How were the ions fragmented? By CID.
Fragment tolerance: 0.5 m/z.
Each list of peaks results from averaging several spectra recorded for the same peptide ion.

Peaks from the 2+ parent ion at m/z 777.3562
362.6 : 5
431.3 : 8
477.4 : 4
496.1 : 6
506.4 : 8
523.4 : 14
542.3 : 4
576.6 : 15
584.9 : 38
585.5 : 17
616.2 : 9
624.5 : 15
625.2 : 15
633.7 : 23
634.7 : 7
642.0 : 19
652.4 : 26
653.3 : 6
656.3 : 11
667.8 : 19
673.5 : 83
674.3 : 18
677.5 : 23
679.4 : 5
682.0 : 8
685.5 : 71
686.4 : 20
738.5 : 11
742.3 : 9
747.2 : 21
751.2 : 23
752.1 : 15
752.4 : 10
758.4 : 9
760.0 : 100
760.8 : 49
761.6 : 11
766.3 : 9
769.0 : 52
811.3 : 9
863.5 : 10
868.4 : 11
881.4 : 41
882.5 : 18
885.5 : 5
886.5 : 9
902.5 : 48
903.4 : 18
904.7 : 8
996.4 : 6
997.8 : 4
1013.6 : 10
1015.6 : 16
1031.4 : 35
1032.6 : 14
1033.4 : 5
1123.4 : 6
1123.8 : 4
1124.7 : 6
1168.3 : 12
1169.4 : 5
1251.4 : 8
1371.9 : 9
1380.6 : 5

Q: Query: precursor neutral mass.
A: 1552.698 Da, i.e. (m/z − 1.00728) × 2.

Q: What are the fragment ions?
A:
  673.5 y5
  685.5 y11++
  902.5 y7
  881.4 b8
  584.9 y9++
  1031.4 y8
  652.4 b6
  642.0 y10++
  882.5 b8 isotope
  903.4 y7 isotope
  523.4 b5
  1032.6 y8 isotope
  656.3 y5-NH3
  863.5 b8-H2O
  1013.6 y8-H2O
  766.3 b7
  431.3 y3
  506.4 b5-NH3
  1251.4 b11
  1123.4 b10
  653.3 b6 isotope
  885.5 y7-NH3
  542.3 y4-NH3

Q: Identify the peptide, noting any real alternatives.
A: ALSNHENDNQQQR
Conf.: 0.99